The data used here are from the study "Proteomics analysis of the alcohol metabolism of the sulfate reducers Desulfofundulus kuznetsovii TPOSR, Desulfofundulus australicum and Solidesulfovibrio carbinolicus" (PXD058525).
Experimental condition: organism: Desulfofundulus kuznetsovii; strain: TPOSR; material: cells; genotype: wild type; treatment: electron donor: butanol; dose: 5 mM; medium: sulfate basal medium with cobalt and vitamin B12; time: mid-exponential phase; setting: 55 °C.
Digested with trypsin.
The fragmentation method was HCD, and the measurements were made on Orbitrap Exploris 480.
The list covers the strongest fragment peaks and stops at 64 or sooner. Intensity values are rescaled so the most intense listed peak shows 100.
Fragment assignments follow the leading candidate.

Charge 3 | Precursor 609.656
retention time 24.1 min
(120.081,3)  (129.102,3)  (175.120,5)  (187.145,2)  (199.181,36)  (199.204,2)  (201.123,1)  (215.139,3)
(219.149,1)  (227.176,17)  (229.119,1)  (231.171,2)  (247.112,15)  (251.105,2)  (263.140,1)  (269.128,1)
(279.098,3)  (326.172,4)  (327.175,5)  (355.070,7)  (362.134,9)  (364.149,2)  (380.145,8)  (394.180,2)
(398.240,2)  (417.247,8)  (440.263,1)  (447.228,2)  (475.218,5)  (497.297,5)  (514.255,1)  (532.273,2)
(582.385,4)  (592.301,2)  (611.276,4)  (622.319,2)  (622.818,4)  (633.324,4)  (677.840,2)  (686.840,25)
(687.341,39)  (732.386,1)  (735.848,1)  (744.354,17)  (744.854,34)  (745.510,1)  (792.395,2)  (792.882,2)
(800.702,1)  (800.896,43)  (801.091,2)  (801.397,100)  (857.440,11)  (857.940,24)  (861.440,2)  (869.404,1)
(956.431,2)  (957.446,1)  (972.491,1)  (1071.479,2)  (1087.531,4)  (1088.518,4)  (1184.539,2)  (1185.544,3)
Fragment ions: y1 175.120, a2 199.181, b2 227.176, y3 417.247, y4 532.273, y10^2 622.319, y5 633.324, y11-H2O^2 677.840, y11^2 686.840, y11^2 M+1 687.341, y6 732.386, y12-NH3^2 735.848, y12^2 744.354, y13^2 800.896, y14^2 857.440, y7 861.440, y9 1087.531
Suggested sequence: LLIDERPEEVTDIER
Conf.: 99%
Calculated monoisotopic mass: 1825.9422 Da; Cleavages seen: 12 of 14; Neutral mass: 1825.946 Da